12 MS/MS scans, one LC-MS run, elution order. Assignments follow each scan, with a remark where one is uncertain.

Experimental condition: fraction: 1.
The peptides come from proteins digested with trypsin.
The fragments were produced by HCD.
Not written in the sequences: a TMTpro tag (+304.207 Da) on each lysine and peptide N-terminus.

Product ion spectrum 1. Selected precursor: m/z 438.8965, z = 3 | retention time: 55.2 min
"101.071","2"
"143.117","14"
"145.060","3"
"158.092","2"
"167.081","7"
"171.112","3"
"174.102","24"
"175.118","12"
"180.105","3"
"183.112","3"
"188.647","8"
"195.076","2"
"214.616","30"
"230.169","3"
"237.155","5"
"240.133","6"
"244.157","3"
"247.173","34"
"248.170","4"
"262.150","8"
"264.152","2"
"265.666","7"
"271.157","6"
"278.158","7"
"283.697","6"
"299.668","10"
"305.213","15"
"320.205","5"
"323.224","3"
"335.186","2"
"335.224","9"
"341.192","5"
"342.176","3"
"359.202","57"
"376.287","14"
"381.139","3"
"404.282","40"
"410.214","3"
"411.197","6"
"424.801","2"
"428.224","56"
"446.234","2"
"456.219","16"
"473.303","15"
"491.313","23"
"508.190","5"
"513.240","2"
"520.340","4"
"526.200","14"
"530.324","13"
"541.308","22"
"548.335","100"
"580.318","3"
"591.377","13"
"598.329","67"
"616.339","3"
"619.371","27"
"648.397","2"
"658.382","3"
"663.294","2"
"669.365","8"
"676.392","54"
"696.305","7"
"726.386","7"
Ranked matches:
1. VSGAGLS(+79.97)PSR (prob. 99%)
Bond coverage: 9 of 9; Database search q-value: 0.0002; Order taken from the database: none
Fragment assignments:
- 175.118: y1
- 262.150: y2
- 359.202: y3
- 180.105: y3^2
- 526.200: y4
- 696.305: y6
- 404.282: b1
- 491.313: b2
- 548.335: b3
- 619.371: b4
- 676.392: b5
- 158.092: y1-NH3
- 341.192: y3-H2O
- 342.176: y3-NH3
- 428.224: y4-H3PO4
- 508.190: y4-H2O
- 214.616: y4-H3PO4^2
- 541.308: y5-H3PO4
- 271.157: y5-H3PO4^2
- 598.329: y6-H3PO4
- 299.668: y6-H3PO4^2
- 669.365: y7-H3PO4
- 335.186: y7-H3PO4^2
- 726.386: y8-H3PO4
- 473.303: b2-H2O
- 530.324: b3-H2O
- 658.382: b5-H2O
- 376.287: a1
- 520.340: a3
- 591.377: a4
- 648.397: a5
- 143.117: internal GL-CO
- 145.060: internal SG
- 171.112: internal GL
- 305.213: whole tag

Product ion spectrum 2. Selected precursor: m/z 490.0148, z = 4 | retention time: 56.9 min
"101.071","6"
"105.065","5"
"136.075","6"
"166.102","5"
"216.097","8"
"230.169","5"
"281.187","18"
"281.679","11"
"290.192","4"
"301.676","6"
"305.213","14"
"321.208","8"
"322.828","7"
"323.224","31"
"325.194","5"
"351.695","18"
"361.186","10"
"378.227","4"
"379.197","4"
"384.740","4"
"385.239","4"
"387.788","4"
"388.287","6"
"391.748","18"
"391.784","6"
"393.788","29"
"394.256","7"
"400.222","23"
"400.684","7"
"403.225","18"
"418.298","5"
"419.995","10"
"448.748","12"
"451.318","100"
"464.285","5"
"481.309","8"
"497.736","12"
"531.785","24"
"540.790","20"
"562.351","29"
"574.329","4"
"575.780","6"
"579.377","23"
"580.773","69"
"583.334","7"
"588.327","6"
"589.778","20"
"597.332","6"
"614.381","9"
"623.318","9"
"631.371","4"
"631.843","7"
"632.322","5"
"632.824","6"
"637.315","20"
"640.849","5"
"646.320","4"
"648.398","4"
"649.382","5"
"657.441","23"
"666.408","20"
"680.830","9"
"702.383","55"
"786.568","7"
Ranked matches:
1. DRGS(+79.97)PPPSLSQK (prob. 90%)
Bond coverage: 6 of 11; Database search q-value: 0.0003; Order taken from the database: D1-S4, P7-S8
Fragment assignments:
- 451.318: y1
- 579.377: y2
- 290.192: y2^2
- 666.408: y3
- 400.684: b4^2
- 497.736: b6^2
- 589.778: b8^2
- 646.320: b9^2
- 562.351: y2-NH3
- 281.679: y2-NH3^2
- 648.398: y3-H2O
- 649.382: y3-NH3
- 325.194: y3-NH3^2
- 702.383: b4-H3PO4
- 351.695: b4-H3PO4^2
- 400.222: b5-H3PO4^2
- 448.748: b6-H3PO4^2
- 540.790: b8-H3PO4^2
- 580.773: b8-H2O^2
- 597.332: b9-H3PO4^2
- 637.315: b9-H2O^2
- 640.849: b10-H3PO4^2
- 680.830: b10-H2O^2
- 216.097: internal SQ
- 379.197: internal PPPS
- 101.071: imm Q
- 305.213: whole tag

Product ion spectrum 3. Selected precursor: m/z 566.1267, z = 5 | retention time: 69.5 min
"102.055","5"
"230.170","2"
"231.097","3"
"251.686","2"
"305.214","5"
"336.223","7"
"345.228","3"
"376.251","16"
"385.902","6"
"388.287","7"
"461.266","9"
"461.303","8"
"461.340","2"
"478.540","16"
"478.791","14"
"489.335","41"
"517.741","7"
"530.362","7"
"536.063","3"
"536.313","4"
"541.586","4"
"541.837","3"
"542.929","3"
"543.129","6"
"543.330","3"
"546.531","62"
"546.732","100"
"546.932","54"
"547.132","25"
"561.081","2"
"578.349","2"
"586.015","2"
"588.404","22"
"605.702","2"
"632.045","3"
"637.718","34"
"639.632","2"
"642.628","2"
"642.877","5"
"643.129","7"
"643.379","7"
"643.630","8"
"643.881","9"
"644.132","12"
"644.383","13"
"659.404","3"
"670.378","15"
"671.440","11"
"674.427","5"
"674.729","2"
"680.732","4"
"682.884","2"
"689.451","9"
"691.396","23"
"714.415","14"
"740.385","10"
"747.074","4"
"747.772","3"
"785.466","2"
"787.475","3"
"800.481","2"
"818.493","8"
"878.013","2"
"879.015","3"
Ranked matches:
1. AIVTEPKPEKPERPS(+79.97)R (prob. 70%)
Fragment assignments:
- 740.385: y9^2
- 670.378: y11^3
- 747.074: y13^3
- 376.251: b1
- 489.335: b2
- 588.404: b3
- 689.451: b4
- 818.493: b5
- 674.427: b7^2
- 787.475: b9^2
- 578.349: y7-H3PO4^2
- 691.396: y9-H3PO4^2
- 671.440: b4-H2O
- 800.481: b5-H2O
- 461.340: a2
- 546.531: precursor-H3PO4^5
- 659.404: internal EPK
- 102.055: imm E
- 305.214: whole tag
- 546.732: precursor-H3PO4^5 M+1
- 546.932: precursor-H3PO4^5 M+2
- 547.132: precursor-H3PO4^5 M+3

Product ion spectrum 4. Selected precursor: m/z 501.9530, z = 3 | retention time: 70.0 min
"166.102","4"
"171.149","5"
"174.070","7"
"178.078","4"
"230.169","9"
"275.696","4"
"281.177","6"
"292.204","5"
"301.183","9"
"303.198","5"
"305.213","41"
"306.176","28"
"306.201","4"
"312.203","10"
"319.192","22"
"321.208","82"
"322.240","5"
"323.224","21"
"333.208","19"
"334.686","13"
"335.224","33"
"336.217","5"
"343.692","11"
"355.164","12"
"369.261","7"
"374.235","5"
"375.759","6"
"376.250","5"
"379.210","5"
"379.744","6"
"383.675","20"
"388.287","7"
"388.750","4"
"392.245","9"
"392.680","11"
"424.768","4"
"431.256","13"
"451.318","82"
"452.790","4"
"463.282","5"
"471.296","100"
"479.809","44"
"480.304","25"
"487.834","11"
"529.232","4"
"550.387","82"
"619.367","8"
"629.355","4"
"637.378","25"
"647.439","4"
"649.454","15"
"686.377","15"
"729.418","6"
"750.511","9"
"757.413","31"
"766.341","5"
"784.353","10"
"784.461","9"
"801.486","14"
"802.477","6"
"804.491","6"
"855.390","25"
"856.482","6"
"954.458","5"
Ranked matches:
1. S(+79.97)GPTGAVVK (prob. 60%)
2. SGPT(+79.97)GAVVK (prob. 10%)
Same sequence; the site is what is uncertain.
Fragment assignments (top candidate):
- 451.318: y1
- 550.387: y2
- 275.696: y2^2
- 649.454: y3
- 529.232: b2
- 784.353: b5
- 855.390: b6
- 954.458: b7
- 431.256: b2-H3PO4
- 629.355: b4-H3PO4
- 686.377: b5-H3PO4
- 766.341: b5-H2O
- 757.413: b6-H3PO4
- 856.482: b7-H3PO4
- 305.213: whole tag

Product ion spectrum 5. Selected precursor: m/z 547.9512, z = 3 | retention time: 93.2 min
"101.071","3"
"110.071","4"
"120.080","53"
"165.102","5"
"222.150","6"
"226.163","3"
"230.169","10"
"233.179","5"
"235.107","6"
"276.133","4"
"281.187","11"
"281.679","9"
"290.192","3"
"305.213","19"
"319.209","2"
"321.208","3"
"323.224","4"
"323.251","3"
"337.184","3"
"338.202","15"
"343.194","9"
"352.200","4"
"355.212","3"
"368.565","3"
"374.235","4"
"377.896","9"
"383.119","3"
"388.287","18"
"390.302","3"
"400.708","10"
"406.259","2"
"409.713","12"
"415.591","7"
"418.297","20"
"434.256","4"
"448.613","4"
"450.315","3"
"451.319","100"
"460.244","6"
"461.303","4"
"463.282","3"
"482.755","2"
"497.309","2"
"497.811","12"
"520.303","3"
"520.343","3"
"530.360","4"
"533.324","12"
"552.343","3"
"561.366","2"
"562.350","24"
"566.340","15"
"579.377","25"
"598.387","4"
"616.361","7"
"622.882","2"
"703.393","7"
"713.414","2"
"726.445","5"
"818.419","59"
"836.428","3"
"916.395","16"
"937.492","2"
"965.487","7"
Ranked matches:
1. SAVFS(+79.97)DAQK isolated at M+1 (prob. 75%)
Fragment assignments:
- 451.319: y1
- 226.163: y1^2
- 579.377: y2
- 290.192: y2^2
- 463.282: b2
- 562.350: b3
- 561.366: y2-H2O
- 281.679: y2-NH3^2
- 101.071: imm Q
- 120.080: imm F
- 305.213: whole tag

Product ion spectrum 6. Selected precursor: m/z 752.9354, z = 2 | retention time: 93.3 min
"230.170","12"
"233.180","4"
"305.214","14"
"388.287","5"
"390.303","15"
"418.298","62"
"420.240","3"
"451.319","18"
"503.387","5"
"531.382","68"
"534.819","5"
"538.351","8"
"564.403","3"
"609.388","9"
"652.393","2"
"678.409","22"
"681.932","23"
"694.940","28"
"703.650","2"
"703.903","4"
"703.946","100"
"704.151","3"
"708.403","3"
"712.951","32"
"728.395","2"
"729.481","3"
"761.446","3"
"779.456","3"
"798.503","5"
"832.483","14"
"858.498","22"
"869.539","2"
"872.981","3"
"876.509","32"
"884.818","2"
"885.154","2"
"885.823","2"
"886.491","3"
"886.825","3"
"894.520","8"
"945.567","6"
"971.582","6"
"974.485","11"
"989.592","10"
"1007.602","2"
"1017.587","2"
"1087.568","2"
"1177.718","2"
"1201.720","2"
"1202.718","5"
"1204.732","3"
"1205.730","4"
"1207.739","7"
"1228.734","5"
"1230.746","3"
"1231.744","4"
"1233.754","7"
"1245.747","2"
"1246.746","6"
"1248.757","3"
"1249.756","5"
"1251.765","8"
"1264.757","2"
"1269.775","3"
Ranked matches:
1. IIPTS(+79.97)ASK (prob. 99%)
Bond coverage: 6 of 7; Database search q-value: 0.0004; Order taken from the database: P3-T4
Fragment assignments:
- 451.319: y1
- 538.351: y2
- 609.388: y3
- 974.485: y6
- 1087.568: y7
- 418.298: b1
- 531.382: b2
- 729.481: b4
- 678.409: y4-H3PO4
- 779.456: y5-H3PO4
- 876.509: y6-H3PO4
- 989.592: y7-H3PO4
- 798.503: b5-H3PO4
- 869.539: b6-H3PO4
- 390.303: a1
- 503.387: a2
- 703.946: precursor-H3PO4^2
- 305.214: whole tag

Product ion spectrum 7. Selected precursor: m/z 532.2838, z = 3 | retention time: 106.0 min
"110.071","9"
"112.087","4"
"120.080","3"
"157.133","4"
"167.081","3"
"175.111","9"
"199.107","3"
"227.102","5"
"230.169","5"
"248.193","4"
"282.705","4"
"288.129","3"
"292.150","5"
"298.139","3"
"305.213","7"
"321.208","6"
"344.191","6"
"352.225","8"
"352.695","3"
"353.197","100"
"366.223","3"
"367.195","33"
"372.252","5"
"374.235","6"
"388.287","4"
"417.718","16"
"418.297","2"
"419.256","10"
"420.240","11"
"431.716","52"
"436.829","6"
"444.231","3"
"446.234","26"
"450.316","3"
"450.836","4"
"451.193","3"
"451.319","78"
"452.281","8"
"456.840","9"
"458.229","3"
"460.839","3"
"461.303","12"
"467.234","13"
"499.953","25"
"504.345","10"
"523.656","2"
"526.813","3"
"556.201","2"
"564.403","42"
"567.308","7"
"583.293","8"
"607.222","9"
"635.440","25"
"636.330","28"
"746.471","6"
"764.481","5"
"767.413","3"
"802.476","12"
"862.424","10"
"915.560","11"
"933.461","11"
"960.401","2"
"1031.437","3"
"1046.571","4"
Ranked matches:
1. DFS(+79.97)PEALK (prob. 98%)
Bond coverage: 6 of 7; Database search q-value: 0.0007; Order taken from the database: S3-P4
Fragment assignments:
- 451.319: y1
- 564.403: y2
- 282.705: y2^2
- 635.440: y3
- 764.481: y4
- 420.240: b1
- 567.308: b2
- 960.401: b5
- 1031.437: b6
- 746.471: y4-H2O
- 374.235: y4-NH3^2
- 636.330: b3-H3PO4
- 862.424: b5-H3PO4
- 933.461: b6-H3PO4
- 298.139: internal PEA
- 120.080: imm F
- 305.213: whole tag

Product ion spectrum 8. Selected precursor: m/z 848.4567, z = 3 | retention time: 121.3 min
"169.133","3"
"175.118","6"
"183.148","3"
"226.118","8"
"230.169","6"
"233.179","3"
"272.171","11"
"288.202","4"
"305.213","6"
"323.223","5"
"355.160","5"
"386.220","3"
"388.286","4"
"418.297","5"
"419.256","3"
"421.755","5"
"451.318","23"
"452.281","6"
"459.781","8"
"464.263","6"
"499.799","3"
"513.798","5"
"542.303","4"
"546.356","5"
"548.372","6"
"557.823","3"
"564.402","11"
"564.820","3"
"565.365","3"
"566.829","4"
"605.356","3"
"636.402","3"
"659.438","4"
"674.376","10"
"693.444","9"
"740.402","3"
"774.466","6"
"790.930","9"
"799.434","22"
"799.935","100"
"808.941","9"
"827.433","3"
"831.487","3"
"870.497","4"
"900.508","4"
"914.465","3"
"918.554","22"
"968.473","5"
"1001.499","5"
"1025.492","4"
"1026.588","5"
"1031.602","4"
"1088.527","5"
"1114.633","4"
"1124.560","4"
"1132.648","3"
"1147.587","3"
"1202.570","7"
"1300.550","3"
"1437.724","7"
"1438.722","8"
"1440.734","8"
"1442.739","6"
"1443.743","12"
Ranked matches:
1. NSVS(+79.97)PVGVTSEALPQELK (prob. 98%)
Bond coverage: 9 of 17; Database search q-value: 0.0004; Order taken from the database: S2-V3, S4-V6, T9-L13, P14-Q15
Fragment assignments:
- 451.318: y1
- 564.402: y2
- 693.444: y3
- 918.554: y5
- 459.781: y5^2
- 419.256: b1
- 605.356: b3
- 968.473: b6
- 1025.492: b7
- 1124.560: b8
- 674.376: b4-H3PO4
- 870.497: b6-H3PO4
- 1026.588: b8-H3PO4
- 355.160: internal PQE
- 305.213: whole tag

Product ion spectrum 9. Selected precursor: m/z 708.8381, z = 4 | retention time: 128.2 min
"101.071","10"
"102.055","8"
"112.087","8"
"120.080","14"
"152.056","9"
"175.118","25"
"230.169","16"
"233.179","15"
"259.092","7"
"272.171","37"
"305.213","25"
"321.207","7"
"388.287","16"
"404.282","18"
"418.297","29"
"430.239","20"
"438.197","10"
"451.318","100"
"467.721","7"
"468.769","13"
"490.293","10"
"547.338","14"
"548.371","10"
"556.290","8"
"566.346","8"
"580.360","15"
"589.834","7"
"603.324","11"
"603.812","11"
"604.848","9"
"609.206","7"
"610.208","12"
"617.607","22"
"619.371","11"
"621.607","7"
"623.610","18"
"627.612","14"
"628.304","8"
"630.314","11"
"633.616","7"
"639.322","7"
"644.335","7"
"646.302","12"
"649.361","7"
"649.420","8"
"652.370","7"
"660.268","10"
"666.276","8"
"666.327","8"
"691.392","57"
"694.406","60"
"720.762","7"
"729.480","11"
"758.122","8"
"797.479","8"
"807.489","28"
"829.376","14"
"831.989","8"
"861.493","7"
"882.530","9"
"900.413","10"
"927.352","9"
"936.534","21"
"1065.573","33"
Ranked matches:
1. ELFIEEIQAGSQGQAGASDS(+79.97)PSAR (prob. 70%)
2. ELFIEEIQAGSQGQAGAS(+79.97)DSPSAR (prob. 20%)
Same sequence; the site is what is uncertain.
Fragment assignments (top candidate):
- 175.118: y1
- 430.239: y4
- 927.352: y9
- 547.338: b2
- 694.406: b3
- 807.489: b4
- 936.534: b5
- 1065.573: b6
- 829.376: y9-H3PO4
- 900.413: y10-H3PO4
- 101.071: imm Q
- 102.055: imm E
- 112.087: imm R-NH3
- 120.080: imm F
- 305.213: whole tag

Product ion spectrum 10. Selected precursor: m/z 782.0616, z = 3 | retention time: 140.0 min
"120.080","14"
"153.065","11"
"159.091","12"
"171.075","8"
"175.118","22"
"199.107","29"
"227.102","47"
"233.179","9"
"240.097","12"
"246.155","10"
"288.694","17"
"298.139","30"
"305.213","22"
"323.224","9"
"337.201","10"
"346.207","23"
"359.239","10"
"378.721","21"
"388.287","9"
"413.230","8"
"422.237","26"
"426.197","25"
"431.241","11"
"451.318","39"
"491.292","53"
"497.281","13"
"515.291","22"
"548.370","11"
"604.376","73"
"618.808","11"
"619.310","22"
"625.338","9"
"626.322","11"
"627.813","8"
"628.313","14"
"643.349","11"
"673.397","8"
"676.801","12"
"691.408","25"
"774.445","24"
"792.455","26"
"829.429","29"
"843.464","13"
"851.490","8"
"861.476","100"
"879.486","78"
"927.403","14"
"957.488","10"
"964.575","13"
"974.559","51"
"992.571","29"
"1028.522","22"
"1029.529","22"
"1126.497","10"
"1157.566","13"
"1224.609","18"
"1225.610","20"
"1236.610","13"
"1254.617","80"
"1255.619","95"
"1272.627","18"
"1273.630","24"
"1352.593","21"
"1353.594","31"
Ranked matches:
1. WLSTSIPEAQWQSS(+79.97)LAR (prob. 55%)
2. WLSTSIPEAQWQS(+79.97)SLAR (prob. 45%)
Same sequence; the site is what is uncertain.
Fragment assignments (top candidate):
- 175.118: y1
- 246.155: y2
- 359.239: y3
- 927.403: y7
- 1126.497: y9
- 1352.593: y11
- 676.801: y11^2
- 491.292: b1
- 604.376: b2
- 691.408: b3
- 792.455: b4
- 879.486: b5
- 992.571: b6
- 515.291: y5-H3PO4
- 643.349: y6-H3PO4
- 829.429: y7-H3PO4
- 957.488: y8-H3PO4
- 1028.522: y9-H3PO4
- 1157.566: y10-H3PO4
- 1254.617: y11-H3PO4
- 627.813: y11-H3PO4^2
- 673.397: b3-H2O
- 774.445: b4-H2O
- 861.476: b5-H2O
- 974.559: b6-H2O
- 851.490: a5
- 964.575: a6
- 199.107: internal PE-CO
- 227.102: internal PE
- 298.139: internal PEA
- 426.197: internal PEAQ
- 159.091: imm W
- 305.213: whole tag
- 1029.529: y9-H3PO4 M+1
- 1255.619: y11-H3PO4 M+1
- 1353.594: y11 M+1

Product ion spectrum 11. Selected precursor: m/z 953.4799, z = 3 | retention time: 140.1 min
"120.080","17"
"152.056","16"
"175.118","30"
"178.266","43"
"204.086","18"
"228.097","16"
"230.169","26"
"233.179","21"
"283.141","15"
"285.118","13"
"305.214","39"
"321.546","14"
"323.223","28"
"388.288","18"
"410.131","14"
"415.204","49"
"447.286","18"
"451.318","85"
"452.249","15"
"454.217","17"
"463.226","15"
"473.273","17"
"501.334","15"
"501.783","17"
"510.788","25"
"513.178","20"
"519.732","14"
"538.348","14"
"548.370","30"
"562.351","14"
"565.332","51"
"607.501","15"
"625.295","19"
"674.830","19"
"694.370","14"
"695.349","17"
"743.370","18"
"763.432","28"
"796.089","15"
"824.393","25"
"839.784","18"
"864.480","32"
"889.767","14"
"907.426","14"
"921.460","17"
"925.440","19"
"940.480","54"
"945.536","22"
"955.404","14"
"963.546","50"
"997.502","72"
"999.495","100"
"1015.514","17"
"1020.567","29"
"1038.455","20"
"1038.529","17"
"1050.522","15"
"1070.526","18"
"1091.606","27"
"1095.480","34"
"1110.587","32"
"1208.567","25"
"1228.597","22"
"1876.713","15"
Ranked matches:
1. M(+15.99)LPTTVGANSGTSLLGPSLLDGNS(+79.97)R (prob. 95%)
Bond coverage: 12 of 24; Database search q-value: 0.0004; Order taken from the database: P3-T4, N9-L14, P17-D21, G22-S24
Fragment assignments:
- 175.118: y1
- 513.178: y4
- 1038.455: y9
- 519.732: y9^2
- 1095.480: y10
- 1208.567: y11
- 452.249: b1
- 565.332: b2
- 763.432: b4
- 864.480: b5
- 963.546: b6
- 1020.567: b7
- 1091.606: b8
- 415.204: y4-H3PO4
- 940.480: y9-H3PO4
- 997.502: y10-H3PO4
- 1110.587: y11-H3PO4
- 501.334: b2-CH4SO
- 945.536: b6-H2O
- 305.214: whole tag

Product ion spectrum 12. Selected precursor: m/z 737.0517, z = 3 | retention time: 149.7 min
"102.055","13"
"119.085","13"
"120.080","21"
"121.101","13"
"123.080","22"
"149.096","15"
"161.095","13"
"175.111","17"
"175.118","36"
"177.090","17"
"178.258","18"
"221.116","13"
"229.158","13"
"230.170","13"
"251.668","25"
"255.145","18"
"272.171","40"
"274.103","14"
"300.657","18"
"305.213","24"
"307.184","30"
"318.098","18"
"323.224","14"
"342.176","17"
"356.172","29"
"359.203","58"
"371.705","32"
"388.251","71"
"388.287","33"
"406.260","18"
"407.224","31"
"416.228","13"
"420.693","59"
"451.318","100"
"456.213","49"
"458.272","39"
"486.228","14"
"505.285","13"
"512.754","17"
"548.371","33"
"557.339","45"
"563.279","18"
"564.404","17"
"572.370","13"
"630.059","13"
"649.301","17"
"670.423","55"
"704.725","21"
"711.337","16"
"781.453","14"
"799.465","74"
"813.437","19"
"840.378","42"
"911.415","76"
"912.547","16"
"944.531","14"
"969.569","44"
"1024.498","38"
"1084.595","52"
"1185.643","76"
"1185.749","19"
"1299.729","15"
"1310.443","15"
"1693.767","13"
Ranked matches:
1. T(+79.97)PQEAITDGLEIVVSPR (prob. 99%)
Bond coverage: 15 of 16; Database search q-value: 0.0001; Order taken from the database: P2-Q3
Fragment assignments:
- 175.118: y1
- 272.171: y2
- 359.203: y3
- 458.272: y4
- 557.339: y5
- 670.423: y6
- 799.465: y7
- 912.547: y8
- 969.569: y9
- 1084.595: y10
- 1185.643: y11
- 486.228: b1
- 711.337: b3
- 840.378: b4
- 911.415: b5
- 1024.498: b6
- 255.145: y2-NH3
- 342.176: y3-NH3
- 781.453: y7-H2O
- 813.437: b5-H3PO4
- 274.103: internal TDG
- 102.055: imm E
- 305.213: whole tag